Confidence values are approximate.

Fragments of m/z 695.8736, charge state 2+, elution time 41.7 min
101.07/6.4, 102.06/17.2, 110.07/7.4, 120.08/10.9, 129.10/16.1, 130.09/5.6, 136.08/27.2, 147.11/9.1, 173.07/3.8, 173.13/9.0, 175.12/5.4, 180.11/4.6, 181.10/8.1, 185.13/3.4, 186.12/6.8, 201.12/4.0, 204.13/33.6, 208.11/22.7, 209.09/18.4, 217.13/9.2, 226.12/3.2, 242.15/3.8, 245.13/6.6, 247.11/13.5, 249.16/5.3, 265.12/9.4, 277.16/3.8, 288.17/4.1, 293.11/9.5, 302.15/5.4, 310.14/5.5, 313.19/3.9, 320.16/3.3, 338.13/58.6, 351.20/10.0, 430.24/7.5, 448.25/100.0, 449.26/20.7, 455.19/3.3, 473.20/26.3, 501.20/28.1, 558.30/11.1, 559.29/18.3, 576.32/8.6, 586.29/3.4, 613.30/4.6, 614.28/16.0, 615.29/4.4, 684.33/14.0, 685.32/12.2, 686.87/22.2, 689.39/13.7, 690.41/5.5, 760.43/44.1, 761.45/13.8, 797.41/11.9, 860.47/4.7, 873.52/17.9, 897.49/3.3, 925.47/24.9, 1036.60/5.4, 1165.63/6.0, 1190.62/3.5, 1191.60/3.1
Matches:
  QPEYLAIQPFGK - 0.99
Theoretical neutral mass: 1389.7293 Da
Mass error: +2.4 ppm
Bonds covered: 10 of 11
Residues the ladder does not order: Q1-P2
Interpreted peaks:
- 101.07: a1
- 102.06: imm(E)
- 120.08: imm(F)
- 129.10: y1-H2O
- 130.09: y1-NH3
- 136.08: imm(Y)
- 147.11: y1
- 185.13: int. LA
- 186.12: y2-H2O
- 204.13: y2
- 208.11: b2-H2O
- 209.09: b2-NH3
- 226.12: b2
- 242.15: int. IQ
- 249.16: int. YL-CO
- 265.12: int. EY-CO
- 277.16: int. YL
- 293.11: int. EY
- 313.19: int. AIQ
- 338.13: b3-NH3
- 351.20: y3
- 430.24: y4-H2O
- 448.25: y4
- 501.20: b4-NH3
- 559.29: y5-NH3
- 576.32: y5
- 613.30: b5-H2O
- 614.28: b5-NH3
- 684.33: b6-H2O
- 685.32: b6-NH3
- 686.87: prec-H2O++
- 689.39: y6
- 760.43: y7
- 797.41: b7-H2O
- 873.52: y8
- 925.47: b8-H2O
- 1036.60: y9
- 1165.63: y10

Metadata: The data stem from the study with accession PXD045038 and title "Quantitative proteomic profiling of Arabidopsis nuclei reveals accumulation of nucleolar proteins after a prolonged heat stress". The sample under study is from Arabidopsis thaliana. Experimental condition: strain: Col-0; material: seedling nuclei; time: 15-day-old seedlings; medium: MS medium with 1% sucrose; extract: nuclear protein extract. The protease used was trypsin. What were the spectra measured on? Q Exactive Plus.